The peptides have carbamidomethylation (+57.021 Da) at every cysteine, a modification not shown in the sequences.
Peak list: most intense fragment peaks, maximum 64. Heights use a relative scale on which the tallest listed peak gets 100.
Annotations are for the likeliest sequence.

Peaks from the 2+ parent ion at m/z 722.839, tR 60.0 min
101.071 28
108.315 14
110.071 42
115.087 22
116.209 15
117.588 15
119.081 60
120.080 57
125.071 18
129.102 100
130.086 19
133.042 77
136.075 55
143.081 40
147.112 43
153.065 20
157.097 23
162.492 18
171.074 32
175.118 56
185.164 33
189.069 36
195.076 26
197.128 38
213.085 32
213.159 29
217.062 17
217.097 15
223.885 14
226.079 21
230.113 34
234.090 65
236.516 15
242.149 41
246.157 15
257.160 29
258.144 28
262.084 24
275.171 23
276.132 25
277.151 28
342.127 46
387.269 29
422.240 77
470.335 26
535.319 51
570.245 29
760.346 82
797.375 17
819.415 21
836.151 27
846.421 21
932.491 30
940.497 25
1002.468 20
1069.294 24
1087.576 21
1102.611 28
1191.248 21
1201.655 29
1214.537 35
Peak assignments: 147.112 (y1), 275.171 (y2), 422.240 (y3), 535.319 (y4), 940.497 (y7), 262.084 (b2), 129.102 (y1-H2O), 130.086 (y1-NH3), 257.160 (y2-H2O), 258.144 (y2-NH3), 133.042 (a1), 234.090 (a2), 101.071 (imm. Q), 120.080 (imm. F), 136.075 (imm. Y)
Assignment: CTNEELYLFQK, probability 99%
Modified residues: only the fixed ones; Elemental formula: C64H97N15O21S; Intensity explained: 35%; Backbone bonds with an ion: 6 of 10; Source protein: Putative NADH-quinone oxidoreductase, subunit G (NITMOv2_0163, A0A0K2G6N0); Residues: 343-353; Species: Nitrospira moscoviensis

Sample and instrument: Origin (species): Nitrospira moscoviensis. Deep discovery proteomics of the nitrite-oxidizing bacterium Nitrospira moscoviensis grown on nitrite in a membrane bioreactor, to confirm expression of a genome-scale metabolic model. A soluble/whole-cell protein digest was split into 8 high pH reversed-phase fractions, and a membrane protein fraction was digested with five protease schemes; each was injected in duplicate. The sample: run type: fraction series; strain: M-1; genome: NZ_CP011801.1; material: cells; medium: NOB mineral salts medium with nitrite; setting: membrane bioreactor, steady state; extract: soluble protein fraction, high pH reversed-phase fractionated; fraction: high pH fraction 8. For digestion, trypsin was used. The experiment used Q Exactive as its mass spectrometer.